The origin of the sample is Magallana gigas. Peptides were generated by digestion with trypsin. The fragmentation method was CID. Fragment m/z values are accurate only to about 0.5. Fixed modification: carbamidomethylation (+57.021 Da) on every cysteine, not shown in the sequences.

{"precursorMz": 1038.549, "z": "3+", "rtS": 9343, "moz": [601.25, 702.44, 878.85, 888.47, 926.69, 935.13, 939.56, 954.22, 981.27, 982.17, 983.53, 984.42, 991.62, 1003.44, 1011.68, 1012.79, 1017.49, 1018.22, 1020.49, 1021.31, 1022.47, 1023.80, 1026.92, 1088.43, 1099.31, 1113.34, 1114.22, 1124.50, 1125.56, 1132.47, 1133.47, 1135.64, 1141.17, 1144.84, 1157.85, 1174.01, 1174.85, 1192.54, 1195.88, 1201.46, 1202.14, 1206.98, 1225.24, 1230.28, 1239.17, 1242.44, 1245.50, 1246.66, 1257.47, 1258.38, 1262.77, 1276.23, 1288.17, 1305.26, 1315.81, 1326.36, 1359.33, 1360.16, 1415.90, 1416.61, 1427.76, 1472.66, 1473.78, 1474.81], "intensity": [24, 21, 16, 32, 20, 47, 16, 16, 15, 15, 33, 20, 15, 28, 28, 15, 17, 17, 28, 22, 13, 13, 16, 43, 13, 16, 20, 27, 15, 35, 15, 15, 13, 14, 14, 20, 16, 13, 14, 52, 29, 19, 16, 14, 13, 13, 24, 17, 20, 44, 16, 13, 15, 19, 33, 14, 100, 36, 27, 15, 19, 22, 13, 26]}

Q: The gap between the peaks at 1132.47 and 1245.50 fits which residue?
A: Taking the difference yields 113.03, in agreement with leucine or isoleucine (L/I), residue mass 113.08.

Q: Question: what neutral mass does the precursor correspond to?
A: The expression (m/z − 1.00728) × 3 evaluates to 3112.625 Da.

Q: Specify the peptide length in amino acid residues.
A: 29 residues in total.

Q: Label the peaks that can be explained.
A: 601.25: y(5) | 888.47: y(8) +GET | 1003.44: y(9) +D | 1132.47: y(10) +E | 1245.50: y(11) +L | 1472.66: y(13) +NL | 1088.43: y(20) 2+ | 1144.84: y(21) 2+ +L | 1201.46: y(22) 2+ +N | 1258.38: y(23) 2+ +I | 1315.81: y(24) 2+ +D | 1359.33: y(25) 2+ +S | 1415.90: y(26) 2+ +L | 939.56: b(9) | 1124.50: b(11) +AN | 935.13: b(18) 2+ | 991.62: b(19) 2+ +L | 1427.76: b(27) 2+ | 1125.56: b(11) iso1 | 1133.47: y(10) iso1 | 1246.66: y(11) iso1 | 1473.78: y(13) iso1

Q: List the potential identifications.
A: IGLLSDINLANHPGLINLLEDGETPEDLK
Reliability: firm, 99%

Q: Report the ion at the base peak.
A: That peak, m/z 1359.33, is y(25) 2+: the last 25 residues (SDINLANHPGLINLLEDGETPEDLK), charge 2+.

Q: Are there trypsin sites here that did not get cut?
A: No, none.